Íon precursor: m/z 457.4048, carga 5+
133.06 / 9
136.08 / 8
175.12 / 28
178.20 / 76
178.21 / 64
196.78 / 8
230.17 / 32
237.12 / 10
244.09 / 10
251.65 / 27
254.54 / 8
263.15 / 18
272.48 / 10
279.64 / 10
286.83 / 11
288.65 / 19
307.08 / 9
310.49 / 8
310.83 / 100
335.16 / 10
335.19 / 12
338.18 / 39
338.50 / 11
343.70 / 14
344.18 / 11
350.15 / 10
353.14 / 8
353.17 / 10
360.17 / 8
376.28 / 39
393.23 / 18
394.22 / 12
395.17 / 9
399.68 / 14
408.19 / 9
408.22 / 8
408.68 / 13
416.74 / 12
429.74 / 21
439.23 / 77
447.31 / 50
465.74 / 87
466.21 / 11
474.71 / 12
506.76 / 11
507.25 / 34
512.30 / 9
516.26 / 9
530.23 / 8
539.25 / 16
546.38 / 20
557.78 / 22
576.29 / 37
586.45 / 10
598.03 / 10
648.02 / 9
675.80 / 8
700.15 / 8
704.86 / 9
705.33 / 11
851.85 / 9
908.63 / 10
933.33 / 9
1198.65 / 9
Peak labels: b5^3+ 310.83 | b5^2+ 465.74 | y3 439.23 | y2 338.18 | y4 576.29 | cleaved tag 230.17 | y1 175.12 | y4^2+ 288.65 | b1 393.23 | b6^2+ 539.25 | b3^2+ 343.70 | y6-17^2+ 408.68 | y7^2+ 474.71 | b3-17^2+ 335.19 | y5 705.33 | internal DQ 244.09 | y5^2+ 353.17 | b4^3+ 272.48 | y4-18^2+ 279.64 | y6-18^2+ 408.19 | internal QEH 395.17 | b4^2+ 408.22 | y8-18^2+ 530.23 | imm. Y 136.08
Assignment: [TMT6plex]-YHREDM[Oxidation]EEDQEHTYR
How sure: firm, 99%
Mods: a TMT 6/10/11-plex tag on the N-terminus and oxidation on M6; Monoisotopic mass: 2281.9861 Da; Precursor mass error: +0.7 ppm; Matched intensity: 47%; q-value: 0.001; Protein: Transmembrane 9 superfamily member 4 (Tm9sf4, Q8BH24); Protein positions: 190-204; Species: Mus musculus; Specificity: one end was not made by the enzyme; Order taken from the database: H2-R3, D9-Q10

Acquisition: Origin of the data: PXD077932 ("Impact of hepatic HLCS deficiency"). The origin of the sample is Mus musculus. The sample: run type: fraction series; material: liver; genotype: Hlcs floxed; time: 24 h fasted; tmt mix: eGFP-injected control and iCre-injected Hlcs liver knockout; fraction: 17. Cleavage enzyme: trypsin. Fragment spectra were generated by HCD and measured on Orbitrap Fusion Lumos.